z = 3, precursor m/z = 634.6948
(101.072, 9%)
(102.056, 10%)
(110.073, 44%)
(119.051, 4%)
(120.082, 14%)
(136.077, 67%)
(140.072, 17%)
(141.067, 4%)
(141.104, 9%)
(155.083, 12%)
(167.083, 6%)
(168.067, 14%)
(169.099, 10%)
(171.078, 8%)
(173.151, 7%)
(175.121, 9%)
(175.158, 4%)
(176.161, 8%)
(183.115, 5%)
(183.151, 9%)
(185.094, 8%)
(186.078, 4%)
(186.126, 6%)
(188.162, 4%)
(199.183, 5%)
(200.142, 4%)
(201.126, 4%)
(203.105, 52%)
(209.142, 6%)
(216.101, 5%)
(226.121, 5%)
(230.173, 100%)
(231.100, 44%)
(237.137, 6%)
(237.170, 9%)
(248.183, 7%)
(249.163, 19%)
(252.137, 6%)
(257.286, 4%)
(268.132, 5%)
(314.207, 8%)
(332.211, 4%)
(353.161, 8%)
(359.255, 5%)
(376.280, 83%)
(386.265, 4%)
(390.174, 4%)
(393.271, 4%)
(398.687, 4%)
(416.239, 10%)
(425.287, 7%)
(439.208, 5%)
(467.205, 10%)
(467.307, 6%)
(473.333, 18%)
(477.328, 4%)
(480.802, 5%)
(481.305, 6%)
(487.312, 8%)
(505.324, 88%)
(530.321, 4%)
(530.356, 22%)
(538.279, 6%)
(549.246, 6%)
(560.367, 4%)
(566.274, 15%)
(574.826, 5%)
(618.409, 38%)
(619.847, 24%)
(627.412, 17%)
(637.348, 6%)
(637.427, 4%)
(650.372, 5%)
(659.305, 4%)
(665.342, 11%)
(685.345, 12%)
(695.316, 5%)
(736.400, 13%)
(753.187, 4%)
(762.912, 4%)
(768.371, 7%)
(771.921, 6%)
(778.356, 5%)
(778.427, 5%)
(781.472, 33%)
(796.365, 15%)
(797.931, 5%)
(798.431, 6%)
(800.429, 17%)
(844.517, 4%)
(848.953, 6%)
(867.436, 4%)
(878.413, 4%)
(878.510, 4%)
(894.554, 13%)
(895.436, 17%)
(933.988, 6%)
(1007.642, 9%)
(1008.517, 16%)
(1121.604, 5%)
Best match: TEVNTNHVLIYIEK[TMT6plex]
Conf.: high, 99%
Competing matches: none
Calculated mass: 1901.0461 Da
Precursor mass error: +8.6 ppm
Backbone bonds with an ion: 9 of 13
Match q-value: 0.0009
Protein: Pregnancy zone protein (Pzp, Q61838)
Stretches of unproven order: T1-E2, V3-N6
Assigned peaks: Imm-E = 102.056, Imm-H = 110.073, Imm-Y = 136.077, a2 = 203.105, HV-CO internal = 209.142, NT internal = 216.101, cleaved tag = 230.173, b2 = 231.100, HV internal = 237.137, TNH internal = 353.161, y1-NH3 = 359.255, y1 = 376.280, b7-NH3 2+ = 390.174, b7 2+ = 398.687, NTNH internal = 467.205, y2-H2O = 487.312, y2 = 505.324, y3 = 618.409, b6 = 659.305, a7 = 768.371, b7-H2O = 778.356, y4 = 781.472, b7 = 796.365, a8 = 867.436, b8-NH3 = 878.413, y5 = 894.554, b8 = 895.436, y6 = 1007.642, b9 = 1008.517, b10 = 1121.604

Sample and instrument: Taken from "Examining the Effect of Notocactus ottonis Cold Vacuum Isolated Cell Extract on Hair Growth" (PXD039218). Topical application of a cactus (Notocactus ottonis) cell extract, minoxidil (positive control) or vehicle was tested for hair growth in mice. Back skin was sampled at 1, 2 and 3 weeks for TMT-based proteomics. Experimental condition: organism: Mus musculus; material: skin; treatment: vehicle (propylene glycol, ethanol, water); time: 1 week; fraction: 4. Protein digestion was performed with trypsin. Acquisition details: instrument Q Exactive, fragmentation HCD.